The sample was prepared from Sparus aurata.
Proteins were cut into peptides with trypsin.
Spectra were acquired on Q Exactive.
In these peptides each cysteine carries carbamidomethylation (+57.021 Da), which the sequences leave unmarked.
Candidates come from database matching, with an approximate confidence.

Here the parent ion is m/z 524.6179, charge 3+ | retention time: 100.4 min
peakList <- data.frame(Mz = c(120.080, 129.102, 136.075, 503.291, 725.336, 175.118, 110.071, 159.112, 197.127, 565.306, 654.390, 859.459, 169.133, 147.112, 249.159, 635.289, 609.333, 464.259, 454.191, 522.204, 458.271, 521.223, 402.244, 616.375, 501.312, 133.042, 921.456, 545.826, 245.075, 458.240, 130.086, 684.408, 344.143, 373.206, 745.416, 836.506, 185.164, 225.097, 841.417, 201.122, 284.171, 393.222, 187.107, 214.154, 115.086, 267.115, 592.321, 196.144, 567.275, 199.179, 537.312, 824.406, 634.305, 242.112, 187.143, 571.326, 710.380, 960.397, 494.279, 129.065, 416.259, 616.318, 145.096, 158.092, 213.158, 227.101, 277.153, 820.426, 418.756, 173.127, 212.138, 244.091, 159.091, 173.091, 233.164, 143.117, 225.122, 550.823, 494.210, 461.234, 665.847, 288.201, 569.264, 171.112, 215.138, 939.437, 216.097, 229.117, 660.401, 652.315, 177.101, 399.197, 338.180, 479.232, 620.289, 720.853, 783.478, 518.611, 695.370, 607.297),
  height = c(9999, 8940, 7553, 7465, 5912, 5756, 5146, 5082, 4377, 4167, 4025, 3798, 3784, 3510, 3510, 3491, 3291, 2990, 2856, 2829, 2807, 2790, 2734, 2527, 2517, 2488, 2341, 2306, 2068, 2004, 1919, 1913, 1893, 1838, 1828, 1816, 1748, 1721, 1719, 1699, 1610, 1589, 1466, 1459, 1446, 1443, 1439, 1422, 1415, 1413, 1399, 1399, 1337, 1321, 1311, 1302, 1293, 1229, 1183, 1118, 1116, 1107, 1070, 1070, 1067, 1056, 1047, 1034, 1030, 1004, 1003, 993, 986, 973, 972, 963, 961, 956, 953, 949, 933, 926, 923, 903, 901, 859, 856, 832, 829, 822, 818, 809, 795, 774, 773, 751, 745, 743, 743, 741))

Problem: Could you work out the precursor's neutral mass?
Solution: First m/z − 1.00728, then × 3: 1570.832 Da.

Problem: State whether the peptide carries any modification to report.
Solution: Modifications to report: none.

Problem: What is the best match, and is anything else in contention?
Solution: QLDDLKNELSQLR 99%

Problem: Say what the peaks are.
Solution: 175.118 is y1+ | 288.201 is y2+ | 416.259 is y3+ | 503.291 is y4+ | 616.375 is y5+ | 745.416 is y6+ | 859.459 is y7+ | 494.279 is y8++ | 550.823 is y9++ | 665.847 is y11++ | 158.092 is y1-NH3+ | 225.122 is b2-NH3+ | 454.191 is b4-H2O+ | 567.275 is b5-H2O+ | 695.370 is b6-H2O+ | 939.437 is b8-NH3+ | 634.305 is b11-NH3++ | 214.154 is a2+ | 518.611 is precursor-H2O+++
Probably co-isolated: QWSHLPVCTAAFR (3+), giving 393.222 is y3+ | 464.259 is y4+ | 565.306 is y5+ | 652.315 is b5+ | 725.336 is y6+ | 824.406 is y7+ | 921.456 is y8+